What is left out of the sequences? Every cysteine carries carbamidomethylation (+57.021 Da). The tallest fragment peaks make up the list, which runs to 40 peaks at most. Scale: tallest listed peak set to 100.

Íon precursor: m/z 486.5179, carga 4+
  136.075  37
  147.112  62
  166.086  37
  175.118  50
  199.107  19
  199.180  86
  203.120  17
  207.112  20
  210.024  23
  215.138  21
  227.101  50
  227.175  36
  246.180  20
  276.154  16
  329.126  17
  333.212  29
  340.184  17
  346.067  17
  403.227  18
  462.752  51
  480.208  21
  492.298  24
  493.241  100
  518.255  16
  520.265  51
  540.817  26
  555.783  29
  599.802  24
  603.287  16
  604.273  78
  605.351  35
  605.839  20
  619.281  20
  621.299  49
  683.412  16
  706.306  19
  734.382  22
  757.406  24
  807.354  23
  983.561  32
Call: LLKEKELEPELQCSVK
How sure: 0.99
Modified residues: only the fixed ones
Formula: C85H147N21O28S
Precursor mass error: -1.0 ppm
Bonds covered: 8 of 15
Measured neutral mass: 1942.042 Da
Interpreted peaks: 147.112 [y1]; 246.180 [y2]; 333.212 [y3]; 493.241 [y4]; 621.299 [y5]; 734.382 [y6]; 227.175 [b2]; 540.817 [b9++]; 603.287 [y5-H2O]; 604.273 [y5-NH3]; 199.180 [a2]; 199.107 [internal-EP-CO]; 227.101 [internal-EP]; 340.184 [internal-LEP]

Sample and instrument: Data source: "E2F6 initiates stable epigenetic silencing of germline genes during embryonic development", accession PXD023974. Species of origin: Mus musculus. The sample: strain: E14TG2a embryonic stem cells; material: nuclear extract; genotype: control (no tagged E2F6); treatment: anti-HA immunoprecipitation. Which instrument? Q Exactive Plus.